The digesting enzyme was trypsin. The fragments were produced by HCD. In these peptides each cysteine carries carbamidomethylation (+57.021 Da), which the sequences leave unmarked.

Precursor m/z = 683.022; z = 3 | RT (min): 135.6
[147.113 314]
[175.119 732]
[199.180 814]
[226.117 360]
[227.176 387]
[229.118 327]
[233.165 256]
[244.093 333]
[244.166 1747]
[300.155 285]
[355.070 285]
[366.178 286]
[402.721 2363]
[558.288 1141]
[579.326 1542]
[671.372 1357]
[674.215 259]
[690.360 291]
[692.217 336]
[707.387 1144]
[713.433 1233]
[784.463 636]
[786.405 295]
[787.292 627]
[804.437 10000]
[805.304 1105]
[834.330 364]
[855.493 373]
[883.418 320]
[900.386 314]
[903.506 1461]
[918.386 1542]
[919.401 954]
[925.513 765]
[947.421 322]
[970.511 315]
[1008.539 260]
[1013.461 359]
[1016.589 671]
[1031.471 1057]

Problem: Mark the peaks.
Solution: 175.12 y1 +R, 579.33 y5, 707.39 y6 +Q, 804.44 y7 +P, 402.72 y7^2, 903.51 y8 +V, 1016.59 y9 +I, 692.22 b7, 805.30 b8 +L, 918.39 b9 +I, 1031.47 b10 +L, 690.36 y6-17, 674.22 b7-18, 787.29 b8-18, 900.39 b9-18, 1013.46 b10-18, 199.18 internal-LI-28, 226.12 internal-PQ, 227.18 internal-LI, 229.12 internal-DL

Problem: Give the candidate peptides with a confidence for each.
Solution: {"SGMDGEDLILIVPQGTVFR": "high"}

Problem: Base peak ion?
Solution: The peak at m/z 804.437 is the ion y7, which here means the last 7 residues (PQGTVFR), charge 1+.

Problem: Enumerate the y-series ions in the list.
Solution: y1, y5, y6, y7, y8 and y9.

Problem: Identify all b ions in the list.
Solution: b7, b8, b9 and b10.